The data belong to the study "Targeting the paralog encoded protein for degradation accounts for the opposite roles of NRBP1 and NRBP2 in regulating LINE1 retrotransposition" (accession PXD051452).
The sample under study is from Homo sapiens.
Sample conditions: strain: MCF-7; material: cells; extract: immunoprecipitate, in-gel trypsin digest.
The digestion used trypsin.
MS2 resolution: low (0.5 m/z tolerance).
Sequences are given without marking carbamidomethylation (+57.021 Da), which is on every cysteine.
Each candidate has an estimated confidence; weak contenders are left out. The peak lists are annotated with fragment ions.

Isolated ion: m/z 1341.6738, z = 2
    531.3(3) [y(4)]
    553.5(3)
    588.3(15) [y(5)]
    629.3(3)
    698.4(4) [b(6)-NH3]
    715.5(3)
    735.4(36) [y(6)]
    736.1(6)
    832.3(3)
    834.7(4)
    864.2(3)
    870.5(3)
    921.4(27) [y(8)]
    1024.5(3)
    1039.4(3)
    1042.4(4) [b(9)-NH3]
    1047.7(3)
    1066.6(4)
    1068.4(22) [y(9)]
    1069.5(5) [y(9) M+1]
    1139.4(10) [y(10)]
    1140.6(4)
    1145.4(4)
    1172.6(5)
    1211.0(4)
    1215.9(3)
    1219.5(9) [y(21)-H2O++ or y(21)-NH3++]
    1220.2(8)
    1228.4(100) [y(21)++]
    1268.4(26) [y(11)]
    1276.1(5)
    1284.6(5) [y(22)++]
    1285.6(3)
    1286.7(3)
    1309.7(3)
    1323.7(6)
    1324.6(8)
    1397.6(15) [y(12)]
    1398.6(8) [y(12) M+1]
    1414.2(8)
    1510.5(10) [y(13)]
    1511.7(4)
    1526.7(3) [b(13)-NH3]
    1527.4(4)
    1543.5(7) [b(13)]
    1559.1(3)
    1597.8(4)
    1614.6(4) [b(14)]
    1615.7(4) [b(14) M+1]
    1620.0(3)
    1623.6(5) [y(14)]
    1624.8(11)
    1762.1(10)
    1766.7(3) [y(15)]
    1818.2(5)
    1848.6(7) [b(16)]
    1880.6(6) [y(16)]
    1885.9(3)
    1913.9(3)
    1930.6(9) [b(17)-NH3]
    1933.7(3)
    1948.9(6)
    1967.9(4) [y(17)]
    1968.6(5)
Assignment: NLPQYVSNE(+14.02)LLEEAFSVFGQVER
Estimated confidence: 0.90
PTMs: methylation on E9
Monoisotopic mass: 2681.3337 Da
Mass error: -0.2 ppm
Intensity explained: 68%
Bond coverage: 16 of 22
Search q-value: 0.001
From protein: Non-POU domain-containing octamer-binding protein (NONO, Q15233)
Position in protein: 154-176
Taxon: Homo sapiens
Observed mass: 2681.333 Da